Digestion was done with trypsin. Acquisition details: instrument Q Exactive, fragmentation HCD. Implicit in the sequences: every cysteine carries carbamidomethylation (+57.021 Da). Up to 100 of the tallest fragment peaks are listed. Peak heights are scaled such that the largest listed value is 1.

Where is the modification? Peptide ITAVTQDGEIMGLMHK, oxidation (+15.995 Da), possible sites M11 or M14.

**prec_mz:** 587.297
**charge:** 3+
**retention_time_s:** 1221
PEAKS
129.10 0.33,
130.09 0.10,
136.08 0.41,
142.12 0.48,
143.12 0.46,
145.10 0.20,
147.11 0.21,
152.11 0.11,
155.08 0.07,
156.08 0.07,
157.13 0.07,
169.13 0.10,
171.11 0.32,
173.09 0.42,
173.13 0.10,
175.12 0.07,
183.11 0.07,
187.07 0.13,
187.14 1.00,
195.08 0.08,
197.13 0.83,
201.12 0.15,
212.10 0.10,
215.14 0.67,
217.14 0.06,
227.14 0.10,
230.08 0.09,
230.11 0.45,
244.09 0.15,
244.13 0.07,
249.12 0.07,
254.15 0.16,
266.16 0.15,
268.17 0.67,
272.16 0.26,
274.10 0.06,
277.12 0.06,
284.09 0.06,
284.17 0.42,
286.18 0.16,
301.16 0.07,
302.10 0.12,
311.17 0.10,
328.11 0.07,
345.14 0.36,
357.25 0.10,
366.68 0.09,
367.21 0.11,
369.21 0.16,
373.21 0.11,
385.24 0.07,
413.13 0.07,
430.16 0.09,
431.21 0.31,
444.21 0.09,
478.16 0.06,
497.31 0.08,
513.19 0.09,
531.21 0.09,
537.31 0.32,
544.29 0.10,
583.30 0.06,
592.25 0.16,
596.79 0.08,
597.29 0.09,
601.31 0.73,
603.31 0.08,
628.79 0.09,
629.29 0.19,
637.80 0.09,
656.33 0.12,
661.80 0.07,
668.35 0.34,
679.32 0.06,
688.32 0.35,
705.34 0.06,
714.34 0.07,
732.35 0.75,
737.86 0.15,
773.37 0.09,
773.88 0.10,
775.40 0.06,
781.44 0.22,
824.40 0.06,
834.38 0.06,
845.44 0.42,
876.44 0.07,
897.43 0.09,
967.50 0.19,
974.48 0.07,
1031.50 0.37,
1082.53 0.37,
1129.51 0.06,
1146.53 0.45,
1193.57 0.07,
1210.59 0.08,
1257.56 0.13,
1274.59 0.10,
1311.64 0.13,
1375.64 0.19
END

With the modification at M14, the peptide reads ITAVTQDGEIMGLM[Oxidation]HK. The signal assigned to y3 at 431.21, y4 at 544.29 and y5 at 601.31 is compatible with M14 and not with M11.

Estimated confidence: 99%
Peak annotations: y1-H2O 129.10, y1-NH3 130.09, internal-AV-CO 143.12, internal-TA-CO 145.10, y1 147.11, internal-TA-H2O 155.08, internal-AV 171.11, internal-TA 173.09, internal-VT-CO 173.13, internal-VT-H2O 183.11, internal-GE 187.07, a2 187.14, b2-H2O 197.13, internal-VT 201.12, internal-TQ-H2O 212.10, b2 215.14, internal-TQ 230.11, internal-QD 244.09, internal-TAV-H2O 254.15, y2-H2O 266.16, b3-H2O 268.17, internal-TAV 272.16, internal-DGE-H2O 284.09, y2 284.17, b3 286.18, y5²⁺ 301.16, internal-DGE 302.10, internal-TQD 345.14, a4 357.25, y6²⁺ 366.68, y3-CH4SO 367.21, internal-TAVT 373.21, b4 385.24, internal-QDGE 430.16, y3 431.21, internal-VTQD 444.21, y5-CH4SO 537.31, y4 544.29, y5 601.31, y11-H2O²⁺ 628.79, y11-NH3²⁺ 629.29, y11²⁺ 637.80, y12-CH4SO²⁺ 656.33, y6-CH4SO 668.35, y12-H2O²⁺ 679.32, y12²⁺ 688.32, y6 732.35, y13²⁺ 737.86, y14²⁺ 773.37, y14²⁺+i 773.88, y7-CH4SO 781.44, y7 845.44, b9-H2O 897.43, y9-CH4SO 967.50, y8 974.48, y9 1031.50, y10-CH4SO 1082.53, y10-NH3 1129.51, y10 1146.53, y11-CH4SO 1210.59, y11-NH3 1257.56, y11 1274.59, y12-CH4SO 1311.64, y12 1375.64